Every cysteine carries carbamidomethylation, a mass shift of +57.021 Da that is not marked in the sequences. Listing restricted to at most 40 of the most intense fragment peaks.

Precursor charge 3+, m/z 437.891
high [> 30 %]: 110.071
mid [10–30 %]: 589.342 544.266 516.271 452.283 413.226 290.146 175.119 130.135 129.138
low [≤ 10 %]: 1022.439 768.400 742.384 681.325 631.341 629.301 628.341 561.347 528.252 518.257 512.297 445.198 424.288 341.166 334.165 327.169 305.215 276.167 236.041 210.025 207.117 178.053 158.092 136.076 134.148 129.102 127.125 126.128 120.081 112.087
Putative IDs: {"RCQVHLLDDR": "99%"}
Monoisotopic mass: 1310.6514 Da
Share of listed intensity explained: 53%
Backbone bonds with an ion: 6 of 9
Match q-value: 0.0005
Protein match: FERM domain-containing protein 4A (Frmd4a, Q8BIE6)
What each peak is: 110.071 immonium H; 112.087 immonium R-NH3; 158.092 y1-NH3; 175.119 y1; 290.146 y2; 341.166 b5(2+); 445.198 b3; 516.271 a4; 518.257 y4; 544.266 b4; 631.341 y5; 681.325 b5; 768.400 y6

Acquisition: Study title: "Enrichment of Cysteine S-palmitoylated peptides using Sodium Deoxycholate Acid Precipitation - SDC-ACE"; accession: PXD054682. The study covers Acyrthosiphon pisum and Mus musculus. Carbonate membrane enrichment, NEM blocking of free cysteines, Lys-C/trypsin digestion, TMTpro labelling, SDC acid precipitation, DTT de-palmitoylation and iodoacetamide alkylation, high-pH RP fractionation into 20 fractions; nanoLC C18, Orbitrap Exploris 480, HCD. The sample: material: tissue membrane protein fraction (pooled TMT mix of six tissues); tmt channels: kidney, heart, brain, liver, brown adipose tissue, white adipose tissue (2 replicates each), tissue mixture; extract: SDC-ACE enriched de-palmitoylated peptides; method: TMTpro labelling, high pH RP fractionation, Orbitrap Exploris 480, HCD; fraction: high pH fraction 03. Enzyme: trypsin. Dissociation method: HCD.